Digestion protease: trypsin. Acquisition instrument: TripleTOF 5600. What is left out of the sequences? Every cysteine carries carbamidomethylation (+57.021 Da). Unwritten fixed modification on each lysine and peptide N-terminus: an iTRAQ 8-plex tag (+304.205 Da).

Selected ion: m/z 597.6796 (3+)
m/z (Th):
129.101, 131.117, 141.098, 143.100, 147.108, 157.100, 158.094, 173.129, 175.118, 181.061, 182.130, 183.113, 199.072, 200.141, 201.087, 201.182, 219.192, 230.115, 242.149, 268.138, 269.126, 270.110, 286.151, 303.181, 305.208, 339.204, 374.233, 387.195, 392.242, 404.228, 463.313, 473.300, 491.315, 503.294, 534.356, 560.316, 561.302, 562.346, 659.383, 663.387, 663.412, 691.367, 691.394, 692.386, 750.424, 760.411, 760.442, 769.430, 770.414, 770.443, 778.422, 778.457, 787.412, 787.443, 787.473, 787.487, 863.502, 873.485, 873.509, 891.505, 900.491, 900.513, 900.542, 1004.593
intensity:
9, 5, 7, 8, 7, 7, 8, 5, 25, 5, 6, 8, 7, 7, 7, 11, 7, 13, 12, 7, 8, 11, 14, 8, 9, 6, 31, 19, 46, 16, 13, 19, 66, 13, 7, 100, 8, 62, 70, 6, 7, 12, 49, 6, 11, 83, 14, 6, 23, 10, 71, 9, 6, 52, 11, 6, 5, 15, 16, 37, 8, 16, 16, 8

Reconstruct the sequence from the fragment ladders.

The neutral mass of the precursor (m/z 597.6796, 3+) is 1790.017 Da.

y ladder, starting at 19.018 for water plus a proton, read from the C-terminus:
y1 175.118: +156.100 = R
y2 303.181: +128.063 = Q
y3 404.228: +101.047 = T
y4 503.294: +99.066 = V
y5 560.316: +57.022 = G
y6 659.383: +99.067 = V
y7 787.443: +128.060 = Q
y8 900.513: +113.070 = L/I
Going from the last y ion to the whole peptide (MH+): 890.51 = a gap, not read here

Reading the b ions from the N-terminus, with a proton (1.007) as the start:
b1 392.242: +391.235 = S with the terminal +304.21
b2 491.315: +99.073 = V
b3 562.346: +71.031 = A
b4 691.394: +129.048 = E
b5 778.422: +87.028 = S
b6 891.505: +113.083 = L/I
b7 1004.593: +113.088 = L/I

SVAESLLQVGVTQR is the matched peptide, and its calculated mass is 1790.020 Da. Caveat: nothing in these steps tells L from I.

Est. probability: 99%
What each peak is: 158.094 -> y(1)-NH3; 175.118 -> y(1); 201.087 -> internal AE; 230.115 -> internal TQ; 242.149 -> internal LQ; 286.151 -> y(2)-NH3; 303.181 -> y(2); 387.195 -> y(3)-NH3; 392.242 -> b(1); 404.228 -> y(3); 463.313 -> a(2); 473.300 -> b(2)-H2O; 491.315 -> b(2); 503.294 -> y(4); 534.356 -> a(3); 560.316 -> y(5); 562.346 -> b(3); 659.383 -> y(6); 691.394 -> b(4); 760.411 -> b(5)-H2O; 769.430 -> y(7)-H2O; 770.414 -> y(7)-NH3; 778.422 -> b(5); 787.443 -> y(7); 873.509 -> b(6)-H2O; 891.505 -> b(6); 900.513 -> y(8); 1004.593 -> b(7)